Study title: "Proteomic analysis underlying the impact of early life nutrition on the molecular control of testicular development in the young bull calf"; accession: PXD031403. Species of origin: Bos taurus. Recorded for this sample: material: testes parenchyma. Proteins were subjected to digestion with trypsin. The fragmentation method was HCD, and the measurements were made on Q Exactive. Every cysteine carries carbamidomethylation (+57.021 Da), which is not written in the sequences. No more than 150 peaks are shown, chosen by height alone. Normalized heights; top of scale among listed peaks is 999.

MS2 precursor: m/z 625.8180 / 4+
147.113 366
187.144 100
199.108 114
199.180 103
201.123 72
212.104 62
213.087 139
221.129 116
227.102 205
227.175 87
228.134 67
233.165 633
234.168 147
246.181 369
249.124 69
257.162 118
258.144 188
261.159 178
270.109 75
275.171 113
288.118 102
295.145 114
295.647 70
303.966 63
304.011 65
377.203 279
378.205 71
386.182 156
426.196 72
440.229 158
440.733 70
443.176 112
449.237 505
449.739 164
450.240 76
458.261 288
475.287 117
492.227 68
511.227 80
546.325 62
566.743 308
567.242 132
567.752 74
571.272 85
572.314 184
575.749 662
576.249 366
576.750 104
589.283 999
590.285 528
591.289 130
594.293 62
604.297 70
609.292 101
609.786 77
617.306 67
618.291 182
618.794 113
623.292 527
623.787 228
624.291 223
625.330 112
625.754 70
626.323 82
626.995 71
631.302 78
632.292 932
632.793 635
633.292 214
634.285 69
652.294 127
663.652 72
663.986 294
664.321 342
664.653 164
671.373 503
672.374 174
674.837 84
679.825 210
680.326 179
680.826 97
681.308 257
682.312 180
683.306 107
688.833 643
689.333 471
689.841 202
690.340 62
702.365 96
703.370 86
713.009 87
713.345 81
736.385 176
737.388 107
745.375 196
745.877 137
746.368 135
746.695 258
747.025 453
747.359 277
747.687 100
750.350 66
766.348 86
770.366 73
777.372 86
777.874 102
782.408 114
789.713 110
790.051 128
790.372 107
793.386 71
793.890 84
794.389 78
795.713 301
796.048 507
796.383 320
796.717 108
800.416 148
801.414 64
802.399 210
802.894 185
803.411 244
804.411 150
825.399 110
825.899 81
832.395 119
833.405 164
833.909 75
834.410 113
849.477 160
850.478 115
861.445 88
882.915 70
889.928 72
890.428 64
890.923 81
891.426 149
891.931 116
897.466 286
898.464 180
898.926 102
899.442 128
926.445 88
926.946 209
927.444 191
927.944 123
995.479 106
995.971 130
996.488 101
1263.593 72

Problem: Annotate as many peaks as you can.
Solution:
mz,ion
147.113,y1+
246.181,y2+
458.261,y4+
671.373,y6+
800.416,y7+
897.466,y8+
449.237,y8++
511.227,b8++
575.749,b9++
632.292,b10++
688.833,b11++
745.375,b12++
802.399,b13++
782.408,y7-H2O+
440.229,y8-H2O++
566.743,b9-H2O++
623.292,b10-H2O++
679.825,b11-H2O++
793.386,b13-H2O++
793.890,b13-NH3++
249.124,a2+
426.196,internal VNPD
652.294,internal PEVNPD
440.733,y8-H2O++ isotope
449.739,y8++ isotope
450.240,y8++ 2nd isotope
567.242,b9-H2O++ isotope
576.249,b9++ isotope
576.750,b9++ 2nd isotope
632.793,b10++ isotope
633.292,b10++ 2nd isotope
672.374,y6+ isotope
680.326,b11-H2O++ isotope
680.826,b11-H2O++ 2nd isotope
689.333,b11++ isotope
689.841,b11++ 2nd isotope
690.340,b11++ 3rd isotope
745.877,b12++ isotope
794.389,b13-NH3++ isotope
801.414,y7+ isotope
802.894,b13++ isotope
898.464,y8+ isotope

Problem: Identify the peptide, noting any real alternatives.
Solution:
1. EFDHIQHNELLLNPEVNPDVK [firm, 99%]

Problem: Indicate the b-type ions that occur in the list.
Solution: b8, b9, b10, b11, b12 and b13.

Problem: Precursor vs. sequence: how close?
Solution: The mass error is +1.4 ppm, as the calculated m/z is 625.8171.

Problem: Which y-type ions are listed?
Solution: y1, y2, y4, y6, y7 and y8.